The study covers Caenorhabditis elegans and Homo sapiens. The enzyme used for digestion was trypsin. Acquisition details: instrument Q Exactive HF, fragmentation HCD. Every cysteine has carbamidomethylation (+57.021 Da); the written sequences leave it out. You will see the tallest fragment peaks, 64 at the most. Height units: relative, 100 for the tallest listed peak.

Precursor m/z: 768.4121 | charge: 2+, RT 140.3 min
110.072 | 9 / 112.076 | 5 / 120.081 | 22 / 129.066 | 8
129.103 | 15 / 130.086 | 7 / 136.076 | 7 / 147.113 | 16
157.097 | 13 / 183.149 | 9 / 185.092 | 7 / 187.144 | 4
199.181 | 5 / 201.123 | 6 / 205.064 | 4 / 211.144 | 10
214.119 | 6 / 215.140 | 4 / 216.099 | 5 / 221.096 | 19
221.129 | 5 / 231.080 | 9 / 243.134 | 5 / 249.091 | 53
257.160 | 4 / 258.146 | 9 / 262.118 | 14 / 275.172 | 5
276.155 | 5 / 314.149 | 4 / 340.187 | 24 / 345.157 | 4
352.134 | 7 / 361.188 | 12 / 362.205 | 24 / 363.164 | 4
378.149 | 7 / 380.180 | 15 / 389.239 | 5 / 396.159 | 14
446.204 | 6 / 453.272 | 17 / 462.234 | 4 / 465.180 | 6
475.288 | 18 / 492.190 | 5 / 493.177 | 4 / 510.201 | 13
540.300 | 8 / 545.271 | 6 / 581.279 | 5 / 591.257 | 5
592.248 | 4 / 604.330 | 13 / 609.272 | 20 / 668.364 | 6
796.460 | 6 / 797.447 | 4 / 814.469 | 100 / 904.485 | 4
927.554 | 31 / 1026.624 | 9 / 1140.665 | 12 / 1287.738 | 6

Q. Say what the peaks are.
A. 120.081 -> immonium F, 129.103 -> y1-18, 130.086 -> y1-17, 147.113 -> y1, 183.149 -> internal IP-28, 185.092 -> b2-64, 201.123 -> internal LS, 211.144 -> internal IP, 214.119 -> internal NV, 215.140 -> internal LE-28, 216.099 -> internal SQ, 221.096 -> a2, 231.080 -> b2-18, 243.134 -> internal LE, 249.091 -> b2, 257.160 -> y2-18, 258.146 -> y2-17, 262.118 -> internal FN, 275.172 -> y2, 340.187 -> internal PLE, 345.157 -> internal TFN-18, 361.188 -> internal FNV, 362.205 -> y3, 363.164 -> internal TFN, 378.149 -> b3-18, 396.159 -> b3, 446.204 -> b4-64, 453.272 -> internal IPLE, 462.234 -> internal TFNV, 475.288 -> y4, 492.190 -> b4-18, 493.177 -> b4-17, 510.201 -> b4, 540.300 -> internal PLELS, 545.271 -> b5-64, 581.279 -> a5, 591.257 -> b5-18, 592.248 -> b5-17, 604.330 -> y5, 609.272 -> b5, 668.364 -> internal PLELSQ, 796.460 -> y7-18, 797.447 -> y7-17, 814.469 -> y7, 927.554 -> y8, 1026.624 -> y9, 1140.665 -> y10, 1287.738 -> y11

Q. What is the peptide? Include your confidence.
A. M(ox)TFNVIPLELSQK 99%

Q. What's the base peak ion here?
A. m/z 814.469: y7, the last 7 residues (PLELSQK), charge 1+.